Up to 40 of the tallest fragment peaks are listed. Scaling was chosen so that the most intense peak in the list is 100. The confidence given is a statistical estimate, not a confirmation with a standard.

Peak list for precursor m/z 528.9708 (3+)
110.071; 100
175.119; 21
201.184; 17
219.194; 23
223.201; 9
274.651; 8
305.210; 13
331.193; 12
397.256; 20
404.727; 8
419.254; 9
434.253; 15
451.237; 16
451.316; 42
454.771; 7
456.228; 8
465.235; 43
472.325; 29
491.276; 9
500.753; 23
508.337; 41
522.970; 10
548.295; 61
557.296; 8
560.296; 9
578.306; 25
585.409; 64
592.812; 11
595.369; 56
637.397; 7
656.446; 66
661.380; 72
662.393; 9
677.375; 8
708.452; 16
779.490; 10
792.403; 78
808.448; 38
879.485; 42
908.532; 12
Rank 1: (+304.21)-EGSVDHALALLR (confidence 0.99)
Mods: an iTRAQ 8-plex tag on the N-terminus; Chemical formula: C62[13C]7H117N20[15N]O21; Calculated mass: 1583.8938 Da; Precursor error: -2.0 ppm; Bonds covered: 10 of 11; Protein match: Pentacotripeptide-repeat region of PRORP domain-containing protein (PTTT1_LOCUS33289, A0A8J9X487); Protein's organism: Phaeodactylum tricornutum; Neutral mass: 1583.891 Da
Fragment annotation:
110.071; 100 = imm(H)
175.119; 21 = y(1)
201.184; 17 = n/a
219.194; 23 = n/a
223.201; 9 = n/a
274.651; 8 = n/a
305.210; 13 = tag ion
331.193; 12 = n/a
397.256; 20 = y(7)^2
404.727; 8 = n/a
419.254; 9 = n/a
434.253; 15 = b(1)
451.237; 16 = n/a
451.316; 42 = n/a
454.771; 7 = y(8)^2
456.228; 8 = b(6)-H2O^2
465.235; 43 = b(6)^2
472.325; 29 = y(4)
491.276; 9 = b(2)
500.753; 23 = b(7)^2
508.337; 41 = n/a
522.970; 10 = parent-H2O^3
548.295; 61 = b(8)-H2O^2
557.296; 8 = b(8)^2
560.296; 9 = b(3)-H2O
578.306; 25 = b(3)
585.409; 64 = y(5)
592.812; 11 = b(9)^2
595.369; 56 = n/a
637.397; 7 = n/a
656.446; 66 = y(6)
661.380; 72 = n/a
662.393; 9 = n/a
677.375; 8 = b(4)
708.452; 16 = n/a
779.490; 10 = n/a
792.403; 78 = b(5)
808.448; 38 = n/a
879.485; 42 = n/a
908.532; 12 = y(8)

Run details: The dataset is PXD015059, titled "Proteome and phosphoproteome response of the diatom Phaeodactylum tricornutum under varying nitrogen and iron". Source species: Phaeodactylum tricornutum. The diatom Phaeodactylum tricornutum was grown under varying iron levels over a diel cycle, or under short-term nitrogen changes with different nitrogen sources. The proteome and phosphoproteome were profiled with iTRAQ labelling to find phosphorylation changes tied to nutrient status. Experimental condition: material: cells. The digesting enzyme was trypsin. Data were collected on LTQ Orbitrap Velos.